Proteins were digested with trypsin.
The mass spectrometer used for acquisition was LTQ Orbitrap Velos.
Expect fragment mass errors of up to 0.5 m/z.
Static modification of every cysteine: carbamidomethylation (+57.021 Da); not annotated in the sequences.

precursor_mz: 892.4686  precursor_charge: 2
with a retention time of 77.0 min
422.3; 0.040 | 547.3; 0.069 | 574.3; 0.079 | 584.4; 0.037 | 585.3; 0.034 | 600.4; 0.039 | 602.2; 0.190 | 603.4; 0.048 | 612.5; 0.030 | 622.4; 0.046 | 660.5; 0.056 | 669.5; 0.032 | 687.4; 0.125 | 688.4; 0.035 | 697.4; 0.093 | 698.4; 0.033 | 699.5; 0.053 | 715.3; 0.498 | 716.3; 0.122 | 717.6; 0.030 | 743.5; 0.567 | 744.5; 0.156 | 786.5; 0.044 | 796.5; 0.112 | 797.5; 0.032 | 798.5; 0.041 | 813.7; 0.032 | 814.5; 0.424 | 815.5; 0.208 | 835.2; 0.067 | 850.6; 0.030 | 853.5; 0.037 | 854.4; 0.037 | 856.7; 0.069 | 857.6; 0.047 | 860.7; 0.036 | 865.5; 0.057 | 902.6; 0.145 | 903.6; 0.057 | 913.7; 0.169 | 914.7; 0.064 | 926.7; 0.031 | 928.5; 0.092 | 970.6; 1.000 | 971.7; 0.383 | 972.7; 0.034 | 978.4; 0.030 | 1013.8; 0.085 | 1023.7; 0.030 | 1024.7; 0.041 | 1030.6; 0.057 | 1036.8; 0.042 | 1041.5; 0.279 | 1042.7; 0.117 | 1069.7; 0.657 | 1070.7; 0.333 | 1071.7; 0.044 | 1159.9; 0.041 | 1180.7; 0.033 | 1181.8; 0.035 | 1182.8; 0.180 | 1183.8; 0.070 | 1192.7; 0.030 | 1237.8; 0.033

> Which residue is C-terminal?
Arginine [R].

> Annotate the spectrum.
y5 (547.3); a5 (574.3); b5-H2O (584.4); b5 (602.2); b5 M+1 (603.4); y13(2+) (660.5); a6 (687.4); b6-H2O (697.4); b6-H2O M+1 (698.4); b6 (715.3); b6 M+1 (716.3); y7 (743.5); y7 M+1 (744.5); a7 (786.5); b7-H2O (796.5); b7-H2O M+1 (797.5); b7 (814.5); b7 M+1 (815.5); b8-H2O (853.5); y8 (856.7); y8 M+1 (857.6); y9 (913.7); y9 M+1 (914.7); b9 (928.5); y10 (970.6); y10 M+1 (971.7); b10-H2O (1023.7); b10 (1041.5); b10 M+1 (1042.7); y11 (1069.7); y11 M+1 (1070.7); y12 (1182.8); y12 M+1 (1183.8); b12 (1237.8)

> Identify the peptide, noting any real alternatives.
#1 DSFDHLVGGIPVTLSAR (99%)